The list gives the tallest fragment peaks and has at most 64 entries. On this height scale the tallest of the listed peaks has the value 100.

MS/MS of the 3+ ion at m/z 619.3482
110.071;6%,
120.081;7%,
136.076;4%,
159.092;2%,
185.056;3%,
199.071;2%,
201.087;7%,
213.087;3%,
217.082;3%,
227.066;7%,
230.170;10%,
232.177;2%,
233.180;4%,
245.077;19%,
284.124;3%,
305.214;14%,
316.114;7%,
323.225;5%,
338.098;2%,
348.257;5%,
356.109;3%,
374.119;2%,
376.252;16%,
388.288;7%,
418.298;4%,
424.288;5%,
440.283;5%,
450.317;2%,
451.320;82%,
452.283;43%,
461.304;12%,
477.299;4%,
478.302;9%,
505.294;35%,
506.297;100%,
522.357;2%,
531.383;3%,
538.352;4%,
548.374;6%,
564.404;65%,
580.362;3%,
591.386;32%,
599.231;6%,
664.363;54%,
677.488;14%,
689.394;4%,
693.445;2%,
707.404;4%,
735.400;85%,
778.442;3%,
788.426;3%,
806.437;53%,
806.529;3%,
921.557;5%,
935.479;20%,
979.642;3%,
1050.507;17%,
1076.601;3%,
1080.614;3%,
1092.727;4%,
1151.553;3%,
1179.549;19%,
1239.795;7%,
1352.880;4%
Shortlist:
1. [TMTpro]-FPDAAEDELLK[TMTpro], probability 0.99
Modifications: a TMTpro tag on the N-terminus and a TMTpro tag on K11; Chemical formula: C72[13C]14H136N14[15N]4O26; Explained intensity: 64%; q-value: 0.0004; Order not fixed by the main ion series: P2-D3
What each peak is:
b4+ 735.40
y1+ 451.32
y2+ 564.40
b3+ 664.36
b5+ 806.44
b1+ 452.28
b6+ 935.48
b8+ 1179.55
int ED 245.08
b7+ 1050.51
y3+ 677.49
intact tag 305.21
int AED 316.11
int ED-H2O 227.07
int AE 201.09
imm(F) 120.08
int PDAAED 599.23
a1+ 424.29
y5+ 921.56
a4+ 707.40
int ED-CO 217.08
a5+ 778.44
b5-H2O+ 788.43
int EDE-H2O 356.11
y4+ 806.53
int PDA 284.12
a8+ 1151.55
int PD 213.09
int EDE 374.12

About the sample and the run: The origin of the sample is Rattus norvegicus. Recorded for this sample: material: hippocampus; time: young adult (8 weeks old at start); tmt mix: ethanol gavage and water gavage rats; fraction: 18. Enzymatic digestion was performed using trypsin. Instrument: Q Exactive HF.